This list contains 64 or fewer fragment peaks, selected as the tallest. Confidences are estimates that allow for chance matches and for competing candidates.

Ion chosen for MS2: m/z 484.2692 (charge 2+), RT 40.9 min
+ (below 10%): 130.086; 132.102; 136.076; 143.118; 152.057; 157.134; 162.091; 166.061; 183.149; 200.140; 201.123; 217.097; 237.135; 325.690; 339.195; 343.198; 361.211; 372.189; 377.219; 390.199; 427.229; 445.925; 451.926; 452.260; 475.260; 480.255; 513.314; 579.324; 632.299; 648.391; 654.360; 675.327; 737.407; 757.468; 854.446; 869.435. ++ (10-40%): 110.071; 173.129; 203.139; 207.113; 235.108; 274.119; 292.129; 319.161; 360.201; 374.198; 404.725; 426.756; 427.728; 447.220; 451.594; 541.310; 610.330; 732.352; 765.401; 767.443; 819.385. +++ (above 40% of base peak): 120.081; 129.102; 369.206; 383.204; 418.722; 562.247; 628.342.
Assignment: DGRVISHAI
ID confidence: very high, 98%
Elemental formula: C41H70N14O13
Calculated monoisotopic mass: 966.5247 Da
Cleavages seen: 5 of 8
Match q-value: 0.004
Precursor neutral mass: 966.524 Da
Order not fixed by the main ion series: G2-I5
Assignments: 110.071 = Imm-H; 132.102 = y1; 203.139 = y2; 374.198 = b7-H2O²⁺; 383.204 = b7²⁺; 418.722 = b8²⁺; 426.756 = y8²⁺; 427.229 = y4; 475.260 = prec-H2O²⁺; 513.314 = a5; 541.310 = b5; 610.330 = b6-H2O; 628.342 = b6; 737.407 = a7; 765.401 = b7

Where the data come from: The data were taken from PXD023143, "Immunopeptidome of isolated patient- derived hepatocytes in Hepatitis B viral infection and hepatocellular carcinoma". Source organism: Homo sapiens. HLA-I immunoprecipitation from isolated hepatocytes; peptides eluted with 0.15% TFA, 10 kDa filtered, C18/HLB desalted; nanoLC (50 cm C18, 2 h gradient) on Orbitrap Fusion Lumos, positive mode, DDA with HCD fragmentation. Recorded for this sample: extract: HLA-I bound peptides (immunoprecipitation). Protease: none. Recorded with HCD fragmentation (instrument: Orbitrap Fusion Lumos).